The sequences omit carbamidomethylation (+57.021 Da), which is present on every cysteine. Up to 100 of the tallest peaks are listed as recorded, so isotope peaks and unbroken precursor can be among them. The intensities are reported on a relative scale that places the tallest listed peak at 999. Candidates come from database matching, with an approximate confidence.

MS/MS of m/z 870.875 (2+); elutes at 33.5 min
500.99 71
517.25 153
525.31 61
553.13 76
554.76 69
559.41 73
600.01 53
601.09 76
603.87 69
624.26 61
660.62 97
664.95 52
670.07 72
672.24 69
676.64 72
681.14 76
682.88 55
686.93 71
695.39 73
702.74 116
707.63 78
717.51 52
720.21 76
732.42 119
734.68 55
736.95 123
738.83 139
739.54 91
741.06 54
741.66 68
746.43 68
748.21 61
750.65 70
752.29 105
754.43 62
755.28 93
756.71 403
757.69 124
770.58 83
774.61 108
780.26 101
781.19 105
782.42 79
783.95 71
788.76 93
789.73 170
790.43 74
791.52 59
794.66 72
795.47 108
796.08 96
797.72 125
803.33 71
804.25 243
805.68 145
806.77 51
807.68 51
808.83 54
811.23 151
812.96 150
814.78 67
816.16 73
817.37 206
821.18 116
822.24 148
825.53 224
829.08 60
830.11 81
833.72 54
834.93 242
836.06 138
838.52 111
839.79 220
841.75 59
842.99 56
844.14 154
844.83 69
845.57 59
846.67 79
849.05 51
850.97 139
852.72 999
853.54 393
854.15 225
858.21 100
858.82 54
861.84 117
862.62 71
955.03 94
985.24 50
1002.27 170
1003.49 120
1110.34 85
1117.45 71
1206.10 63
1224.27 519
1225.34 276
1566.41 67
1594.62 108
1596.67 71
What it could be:
1. YSEEDDRQSNPCIK: firm
Mods: only the fixed ones
Molecular formula: C70H109N21O29S
Cleavages seen: 6 of 13
Protein: Peptidase S1 domain-containing protein (PMACD_LOCUS12254, A0A821VSI8)
Precursor neutral mass: 1739.735 Da
Order taken from the database: Y1-E3, E4-D5, R7-S9, P11-I13
Peak identities: 1224.27 b10, 1225.34 b10 M+1, 1002.27 y8, 517.25 y4, 738.83 b6, 797.72 b13++, 861.84 precursor-H2O++, 1594.62 b13, 1110.34 b9, 681.14 y11++, 1117.45 y9, 985.24 y8-NH3

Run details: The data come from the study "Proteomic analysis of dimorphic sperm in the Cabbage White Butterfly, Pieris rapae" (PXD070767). Organism of origin: Pieris rapae rapae. The study characterizes the sperm proteome of the Cabbage White butterfly, comparing fertilizing eupyrene sperm with anucleate apyrene sperm. Sperm morphs were separated by panning from wild-caught adult males, pooled three males per biological replicate (six per morph), and analyzed label-free with technical replicates. Protease used: trypsin. Precursors were fragmented using CID; instrument: Orbitrap Fusion Lumos. Low-resolution MS/MS; allow 0.5 m/z on fragment masses.